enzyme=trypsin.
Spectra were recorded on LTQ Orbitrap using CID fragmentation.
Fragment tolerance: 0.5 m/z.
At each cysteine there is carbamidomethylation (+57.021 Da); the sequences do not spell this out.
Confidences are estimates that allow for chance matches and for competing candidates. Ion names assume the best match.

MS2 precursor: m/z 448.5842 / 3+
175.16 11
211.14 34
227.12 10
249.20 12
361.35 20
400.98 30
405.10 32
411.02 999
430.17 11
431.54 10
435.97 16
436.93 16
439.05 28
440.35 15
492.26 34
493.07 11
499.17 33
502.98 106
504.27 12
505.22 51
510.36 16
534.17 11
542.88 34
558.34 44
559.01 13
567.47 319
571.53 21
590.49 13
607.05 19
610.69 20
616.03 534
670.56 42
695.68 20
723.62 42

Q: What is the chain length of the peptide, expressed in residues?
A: 12 amino acid residues.

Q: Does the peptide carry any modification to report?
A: No modification to report.

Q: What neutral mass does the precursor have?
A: 1342.731 Da, found by subtracting 1.00728 from the m/z and multiplying the difference by 3.

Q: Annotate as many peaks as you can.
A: {"y3": 361.35, "y7++": 400.98, "y9++": 502.98, "y10++": 567.47, "y11++": 616.03, "y11+++": 411.02, "b2": 211.14, "b9++": 492.26, "b10++": 542.88, "y10-H2O++": 558.34}

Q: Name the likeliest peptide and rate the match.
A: LPEGFPARDTIK
Confidence: near certain, 99%

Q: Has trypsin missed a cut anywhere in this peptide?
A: The enzyme failed to cut after R8, giving a count of 1.

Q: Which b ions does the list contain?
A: b2, b9 and b10.

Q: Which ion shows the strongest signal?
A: m/z 411.02, ion y11+++, the last 11 residues (PEGFPARDTIK), charge 3+.